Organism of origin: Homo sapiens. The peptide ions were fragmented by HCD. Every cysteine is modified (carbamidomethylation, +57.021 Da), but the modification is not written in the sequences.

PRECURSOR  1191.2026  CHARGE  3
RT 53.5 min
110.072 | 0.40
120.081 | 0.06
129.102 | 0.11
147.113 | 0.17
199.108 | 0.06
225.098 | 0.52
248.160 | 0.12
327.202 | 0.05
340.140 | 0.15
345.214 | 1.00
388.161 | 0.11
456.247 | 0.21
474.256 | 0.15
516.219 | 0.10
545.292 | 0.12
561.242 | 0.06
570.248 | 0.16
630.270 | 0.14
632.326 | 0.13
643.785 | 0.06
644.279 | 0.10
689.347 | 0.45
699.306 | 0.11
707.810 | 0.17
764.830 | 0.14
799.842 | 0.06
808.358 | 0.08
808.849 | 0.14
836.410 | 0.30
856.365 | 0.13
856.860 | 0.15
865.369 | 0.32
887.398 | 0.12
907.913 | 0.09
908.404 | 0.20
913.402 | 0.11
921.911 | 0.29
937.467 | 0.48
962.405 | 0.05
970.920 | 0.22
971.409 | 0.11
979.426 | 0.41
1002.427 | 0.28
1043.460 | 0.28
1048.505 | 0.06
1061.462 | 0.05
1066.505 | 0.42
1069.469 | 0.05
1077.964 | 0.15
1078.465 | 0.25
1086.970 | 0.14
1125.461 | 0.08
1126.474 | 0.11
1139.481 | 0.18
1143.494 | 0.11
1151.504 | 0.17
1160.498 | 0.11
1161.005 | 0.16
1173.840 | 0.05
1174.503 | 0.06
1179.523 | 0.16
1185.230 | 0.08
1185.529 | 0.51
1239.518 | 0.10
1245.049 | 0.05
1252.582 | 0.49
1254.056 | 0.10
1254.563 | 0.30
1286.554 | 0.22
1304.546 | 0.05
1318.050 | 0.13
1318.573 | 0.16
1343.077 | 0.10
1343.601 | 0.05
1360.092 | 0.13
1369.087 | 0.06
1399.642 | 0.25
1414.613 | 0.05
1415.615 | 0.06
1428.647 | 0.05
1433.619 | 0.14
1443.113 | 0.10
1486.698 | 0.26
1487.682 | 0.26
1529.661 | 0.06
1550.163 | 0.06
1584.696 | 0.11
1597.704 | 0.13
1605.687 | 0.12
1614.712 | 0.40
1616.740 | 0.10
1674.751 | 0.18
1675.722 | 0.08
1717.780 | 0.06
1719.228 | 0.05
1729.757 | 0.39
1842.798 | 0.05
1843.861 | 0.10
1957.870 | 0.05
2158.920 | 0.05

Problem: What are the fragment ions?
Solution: y1+ = 147.11; y2+ = 248.16; y3+ = 345.21; y4+ = 474.26; y5+ = 545.29; y6+ = 632.33; y7+ = 689.35; y8+ = 836.41; y9+ = 937.47; y10+ = 1066.51; y11+ = 1252.58; y12+ = 1399.64; y13+ = 1486.70; y30++ = 1717.78; b2+ = 225.10; b3+ = 388.16; b4+ = 516.22; b5+ = 630.27; b8+ = 887.40; b9+ = 1002.43; b10+ = 1139.48; b10++ = 570.25; b11+ = 1286.55; b11++ = 643.79; b12+ = 1414.61; b12++ = 707.81; b13++ = 764.83; b14++ = 808.36; b15++ = 865.37; b16+ = 1842.80; b16++ = 921.91; b17++ = 979.43; b18++ = 1043.46; b19++ = 1086.97; b20++ = 1160.50; b22++ = 1318.05; y1-H2O+ = 129.10; y3-H2O+ = 327.20; y4-H2O+ = 456.25; y10-H2O+ = 1048.51; b10-H2O++ = 561.24; b12-NH3++ = 699.31; b14-NH3++ = 799.84; b15-H2O++ = 856.37; b15-NH3++ = 856.86; b16-NH3++ = 913.40; b17-NH3++ = 970.92; b19-H2O++ = 1077.96; b19-NH3++ = 1078.47; b20-H2O++ = 1151.50; b23-NH3++ = 1360.09; b24-NH3++ = 1433.62; b28-NH3++ = 1605.69; prec-NH3+++ = 1185.53; int PT = 199.11; imm. H = 110.07; imm. F = 120.08; b20++ iso1 = 1161.01; b12+ iso1 = 1415.62

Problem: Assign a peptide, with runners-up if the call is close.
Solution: {"HSYQNSGLDHFQNSNIDQSFWETFGSAEPTK": "confident"}